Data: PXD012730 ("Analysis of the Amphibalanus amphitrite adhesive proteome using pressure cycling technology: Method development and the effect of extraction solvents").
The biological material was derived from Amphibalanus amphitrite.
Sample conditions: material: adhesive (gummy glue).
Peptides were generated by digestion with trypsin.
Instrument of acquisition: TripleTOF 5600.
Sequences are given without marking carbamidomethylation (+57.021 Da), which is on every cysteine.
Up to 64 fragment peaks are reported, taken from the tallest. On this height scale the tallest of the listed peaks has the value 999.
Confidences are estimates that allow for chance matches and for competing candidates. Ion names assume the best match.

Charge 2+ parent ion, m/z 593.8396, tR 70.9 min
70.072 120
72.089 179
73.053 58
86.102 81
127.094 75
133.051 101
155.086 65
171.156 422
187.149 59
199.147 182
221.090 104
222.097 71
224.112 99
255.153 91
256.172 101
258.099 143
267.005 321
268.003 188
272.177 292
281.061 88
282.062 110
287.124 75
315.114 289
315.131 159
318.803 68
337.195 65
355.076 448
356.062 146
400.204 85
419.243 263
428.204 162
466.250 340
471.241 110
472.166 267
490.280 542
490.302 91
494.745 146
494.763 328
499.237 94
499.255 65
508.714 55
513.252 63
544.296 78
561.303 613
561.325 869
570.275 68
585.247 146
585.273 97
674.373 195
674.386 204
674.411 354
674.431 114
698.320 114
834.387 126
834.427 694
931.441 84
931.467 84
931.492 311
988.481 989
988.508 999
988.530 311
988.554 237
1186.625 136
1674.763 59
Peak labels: 272.177 y2, 419.243 y3, 490.280 y4, 561.325 y5, 674.411 y6, 834.427 y7, 931.492 y8, 466.250 y8^2+, 988.508 y9, 494.763 y9^2+, 544.296 y10^2+, 199.147 b2, 256.172 b3, 513.252 b5, 255.153 y2-NH3, 171.156 a2, 155.086 int GP, 315.114 int GPC, 428.204 int GPCL
Likeliest peptide: VVGPCLAAFPR (99%)
Error: +26.8 ppm
Cleavages seen: 9 of 10
Protein match: Papilin (Ppn_9, A0A6A4W6D1)
Protein positions: 309-319
Species: Amphibalanus amphitrite
Order not shown by the fragments: P10-R11